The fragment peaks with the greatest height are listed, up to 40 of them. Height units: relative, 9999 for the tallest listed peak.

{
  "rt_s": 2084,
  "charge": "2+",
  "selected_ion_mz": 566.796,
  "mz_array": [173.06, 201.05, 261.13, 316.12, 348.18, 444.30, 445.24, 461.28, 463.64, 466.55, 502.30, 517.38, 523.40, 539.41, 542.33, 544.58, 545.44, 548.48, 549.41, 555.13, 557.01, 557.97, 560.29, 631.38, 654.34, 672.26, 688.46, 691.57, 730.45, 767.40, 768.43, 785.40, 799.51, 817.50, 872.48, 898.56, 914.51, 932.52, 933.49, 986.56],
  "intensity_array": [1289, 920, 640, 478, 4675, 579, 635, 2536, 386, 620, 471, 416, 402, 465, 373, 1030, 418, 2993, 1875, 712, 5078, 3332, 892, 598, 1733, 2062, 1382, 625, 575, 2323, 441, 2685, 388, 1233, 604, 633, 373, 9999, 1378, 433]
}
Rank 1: SIDEQVLSNK [0.99]
PTMs: none
Molecular formula: C47H81N13O19
Cleavages seen: 9 of 9
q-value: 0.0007
Observed mass: 1131.577 Da
Order not shown by the fragments: none
Peak labels: {"a2": 173.06, "b2": 201.05, "y2": 261.13, "b3": 316.12, "y3": 348.18, "y4-NH3": 444.30, "b4": 445.24, "y4": 461.28, "y9^2": 523.40, "y5-H2O": 542.33, "y5": 560.29, "b6-H2O": 654.34, "b6": 672.26, "y6": 688.46, "b7-H2O": 767.40, "b7": 785.40, "y7-H2O": 799.51, "y7": 817.50, "b8": 872.48, "y8-H2O": 914.51, "y8": 932.52, "y8 isotope": 933.49, "b9": 986.56}

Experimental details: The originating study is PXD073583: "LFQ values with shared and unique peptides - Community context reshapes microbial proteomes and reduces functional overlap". Cell pellets sonicated, proteins separated by SDS-PAGE with in-gel digestion, or S-Trap plus basic pH reversed-phase fractionation for pairwise pellets; supernatants enriched with StrataClean beads then gel. C18 nanoLC, CID data-dependent MS/MS on LTQ Orbitrap, Velos Pro or Elite. Conditions of this sample: medium: YCFA medium. enzyme=trypsin. Fragmented using CID. Expect fragment mass errors of up to 0.5 m/z.